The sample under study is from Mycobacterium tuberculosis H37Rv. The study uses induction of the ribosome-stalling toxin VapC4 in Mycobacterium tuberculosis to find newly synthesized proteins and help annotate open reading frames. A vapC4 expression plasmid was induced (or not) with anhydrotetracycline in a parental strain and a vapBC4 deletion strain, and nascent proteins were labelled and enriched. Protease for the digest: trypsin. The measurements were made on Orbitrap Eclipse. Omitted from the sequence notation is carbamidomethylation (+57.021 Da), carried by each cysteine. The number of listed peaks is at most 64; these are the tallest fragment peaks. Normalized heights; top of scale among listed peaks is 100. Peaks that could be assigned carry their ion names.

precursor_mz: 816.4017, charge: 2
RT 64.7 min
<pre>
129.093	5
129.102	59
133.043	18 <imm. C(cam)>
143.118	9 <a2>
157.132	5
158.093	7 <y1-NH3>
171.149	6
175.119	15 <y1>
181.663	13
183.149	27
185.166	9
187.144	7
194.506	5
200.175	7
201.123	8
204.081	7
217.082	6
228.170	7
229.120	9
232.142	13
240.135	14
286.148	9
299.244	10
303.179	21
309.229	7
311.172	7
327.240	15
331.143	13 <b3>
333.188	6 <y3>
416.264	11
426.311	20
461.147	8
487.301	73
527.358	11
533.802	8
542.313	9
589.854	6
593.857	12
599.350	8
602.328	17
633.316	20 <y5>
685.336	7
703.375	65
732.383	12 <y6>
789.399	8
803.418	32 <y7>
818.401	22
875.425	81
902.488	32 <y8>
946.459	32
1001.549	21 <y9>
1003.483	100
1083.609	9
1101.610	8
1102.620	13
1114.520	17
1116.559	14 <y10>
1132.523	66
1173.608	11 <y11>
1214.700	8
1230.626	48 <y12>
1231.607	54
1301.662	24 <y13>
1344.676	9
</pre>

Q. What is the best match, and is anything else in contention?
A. GLCAGGDVVAVYHSAR 0.99
Further peaks fit a co-eluting peptide: KVVVTKDETTIVEGAGDTDAIAGR (3+, m/z 815.77): b2 (228.170), y2 (232.142), y3 (303.179), b3 (327.240), y4 (416.264), b4 (426.311), y5 (487.301), b5 (527.358), y6 (602.328), y7 (703.375), y8 (818.401), y9 (875.425), y10 (946.459), y11 (1003.483), b10 (1101.610), y12 (1132.523), b11 (1214.700), y14 (1344.676)